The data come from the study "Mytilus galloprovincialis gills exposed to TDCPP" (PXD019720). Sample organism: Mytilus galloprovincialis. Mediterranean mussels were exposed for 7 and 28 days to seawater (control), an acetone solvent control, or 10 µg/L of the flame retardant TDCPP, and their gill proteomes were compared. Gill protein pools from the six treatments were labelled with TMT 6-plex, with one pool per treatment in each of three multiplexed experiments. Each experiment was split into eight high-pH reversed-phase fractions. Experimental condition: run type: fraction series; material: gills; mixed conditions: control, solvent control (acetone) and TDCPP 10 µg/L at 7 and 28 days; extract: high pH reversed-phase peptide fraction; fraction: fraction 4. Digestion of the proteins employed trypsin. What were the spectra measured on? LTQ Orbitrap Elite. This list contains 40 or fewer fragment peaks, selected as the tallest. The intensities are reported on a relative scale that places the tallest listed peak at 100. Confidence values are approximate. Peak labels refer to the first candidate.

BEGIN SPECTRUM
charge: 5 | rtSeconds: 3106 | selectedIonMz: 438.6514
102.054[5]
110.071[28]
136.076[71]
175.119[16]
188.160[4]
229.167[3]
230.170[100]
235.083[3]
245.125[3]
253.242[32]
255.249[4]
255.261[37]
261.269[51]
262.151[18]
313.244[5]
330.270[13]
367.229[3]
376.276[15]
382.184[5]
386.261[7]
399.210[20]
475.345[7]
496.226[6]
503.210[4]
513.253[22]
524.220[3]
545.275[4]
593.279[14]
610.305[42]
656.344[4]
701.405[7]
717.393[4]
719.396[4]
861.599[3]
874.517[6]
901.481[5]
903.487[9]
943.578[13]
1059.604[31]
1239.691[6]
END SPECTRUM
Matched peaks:
175.119  y1
262.151  y2
399.210  y3
513.253  y4
610.305  y5
1059.604  b5
245.125  y2-NH3
382.184  y3-NH3
496.226  y4-NH3
593.279  y5-NH3
102.054  imm(E)
110.071  imm(H)
136.076  imm(Y)
230.170  whole tag
Suggested sequence: [TMT6plex]-K[TMT6plex]IEDDYK[TMT6plex]PNHSR [99%]
Formula: C88[13C]12H160N23[15N]3O28
Monoisotopic mass: 2188.2209 Da
Error: -0.1 ppm
Backbone bonds with an ion: 6 of 11
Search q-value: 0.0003
Species: Mytilus galloprovincialis